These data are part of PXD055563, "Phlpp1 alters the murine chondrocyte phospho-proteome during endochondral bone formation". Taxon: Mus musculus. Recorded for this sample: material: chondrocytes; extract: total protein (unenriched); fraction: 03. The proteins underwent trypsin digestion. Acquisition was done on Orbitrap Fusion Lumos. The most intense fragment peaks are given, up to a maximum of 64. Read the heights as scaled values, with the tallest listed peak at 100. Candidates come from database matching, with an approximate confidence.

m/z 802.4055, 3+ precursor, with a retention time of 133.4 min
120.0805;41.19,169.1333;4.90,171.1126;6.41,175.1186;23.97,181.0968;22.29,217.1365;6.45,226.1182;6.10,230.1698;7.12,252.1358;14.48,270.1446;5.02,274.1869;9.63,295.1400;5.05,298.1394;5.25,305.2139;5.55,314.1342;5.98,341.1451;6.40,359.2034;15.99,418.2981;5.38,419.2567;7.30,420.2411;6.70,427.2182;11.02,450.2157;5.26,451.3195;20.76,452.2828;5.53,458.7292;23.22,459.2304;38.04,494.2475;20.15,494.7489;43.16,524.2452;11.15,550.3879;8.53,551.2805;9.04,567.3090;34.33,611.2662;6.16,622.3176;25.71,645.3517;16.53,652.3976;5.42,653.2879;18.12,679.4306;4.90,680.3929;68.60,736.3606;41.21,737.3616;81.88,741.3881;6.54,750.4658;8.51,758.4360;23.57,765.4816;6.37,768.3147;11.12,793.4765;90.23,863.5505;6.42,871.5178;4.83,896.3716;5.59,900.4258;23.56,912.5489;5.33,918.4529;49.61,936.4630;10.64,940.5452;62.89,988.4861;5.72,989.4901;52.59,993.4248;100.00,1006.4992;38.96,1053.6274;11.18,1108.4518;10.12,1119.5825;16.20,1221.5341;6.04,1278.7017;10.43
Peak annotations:
120.0805: F immonium
175.1186: y1
226.1182: int(PQ)
305.2139: whole tag
341.1451: int(DPQ)
452.2828: b1
524.2452: y4
567.3090: b2
611.2662: y10^2+
652.3976: a3
653.2879: y5
680.3929: b3
765.4816: a4
768.3147: y6
793.4765: b4
896.3716: y7
912.5489: a5
940.5452: b5
993.4248: y8
1053.6274: b6
1108.4518: y9
1221.5341: y10
Interpretation: [TMTpro]-FDLIFLMLDPQDEAYDR [0.99]
Chemical formula: C104[13C]7H166N22[15N]2O33S
Theoretical neutral mass: 2404.1945 Da
Intensity explained: 42%
Backbone bonds with an ion: 14 of 16
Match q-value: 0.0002
Source protein: DNA replication licensing factor MCM4 (Mcm4, P49717)
Position in protein: 643-659
Neutral mass: 2404.195 Da
Residues the ladder does not order: A14-D16